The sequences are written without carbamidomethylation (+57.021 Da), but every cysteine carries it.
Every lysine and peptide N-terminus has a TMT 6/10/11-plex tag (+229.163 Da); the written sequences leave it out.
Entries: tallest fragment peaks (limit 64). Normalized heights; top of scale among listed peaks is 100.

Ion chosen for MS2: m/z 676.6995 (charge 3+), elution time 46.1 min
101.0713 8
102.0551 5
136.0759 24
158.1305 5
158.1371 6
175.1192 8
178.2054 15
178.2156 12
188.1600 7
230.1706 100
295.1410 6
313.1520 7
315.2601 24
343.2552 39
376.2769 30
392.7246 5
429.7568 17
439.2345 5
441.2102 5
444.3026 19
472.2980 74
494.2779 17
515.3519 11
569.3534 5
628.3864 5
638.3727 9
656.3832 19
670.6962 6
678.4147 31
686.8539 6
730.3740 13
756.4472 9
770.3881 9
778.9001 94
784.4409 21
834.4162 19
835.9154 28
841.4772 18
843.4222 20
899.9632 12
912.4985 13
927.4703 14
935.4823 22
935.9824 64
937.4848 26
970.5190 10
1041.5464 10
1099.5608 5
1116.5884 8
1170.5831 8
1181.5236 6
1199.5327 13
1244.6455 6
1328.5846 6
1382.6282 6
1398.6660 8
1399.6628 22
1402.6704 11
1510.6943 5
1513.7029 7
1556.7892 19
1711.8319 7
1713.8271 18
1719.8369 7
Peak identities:
* 376.2769 = y1
* 429.7568 = y4(2+)
* 494.2779 = y5(2+)
* 1116.5884 = y6
* 1244.6455 = y7
* 686.8539 = y8(2+)
* 730.3740 = y9(2+)
* 1556.7892 = y10
* 778.9001 = y10(2+)
* 843.4222 = y11(2+)
* 343.2552 = b1
* 472.2980 = b2
* 569.3534 = b3
* 656.3832 = b4
* 784.4409 = b5
* 912.4985 = b6
* 1041.5464 = b7
* 1170.5831 = b8
* 515.3519 = y2-NH3
* 678.4147 = y3-NH3
* 841.4772 = y4-NH3
* 970.5190 = y5-NH3
* 1099.5608 = y6-NH3
* 770.3881 = y10-NH3(2+)
* 834.4162 = y11-H2O(2+)
* 638.3727 = b4-H2O
* 315.2601 = a1
* 444.3026 = a2
* 628.3864 = a4
* 756.4472 = a5
* 670.6962 = parent-H2O(3+)
* 295.1410 = int(PSQ-H2O)
* 313.1520 = int(PSQ)
* 441.2102 = int(PSQQ)
* 101.0713 = immonium Q
* 102.0551 = immonium E
* 136.0759 = immonium Y
* 230.1706 = cleaved tag
First choice: LEPSQQEEYYRK, probability 0.99
Molecular formula: C85[13C]8H144N20[15N]2O28 | Monoisotopic mass: 2027.0730 Da | Error: +1.8 ppm | Backbone bonds with an ion: 9 of 11 | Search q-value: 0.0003 | Protein match: Lecithin-cholesterol acyltransferase (LCAT, A0ABI7W3W3) | Neutral mass: 2027.077 Da | Order not fixed by the main ion series: Y9-R11

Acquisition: In terms of species, the sample is from Felis catus. The protein sample was treated with trypsin for digestion. Measured on Orbitrap Fusion Lumos.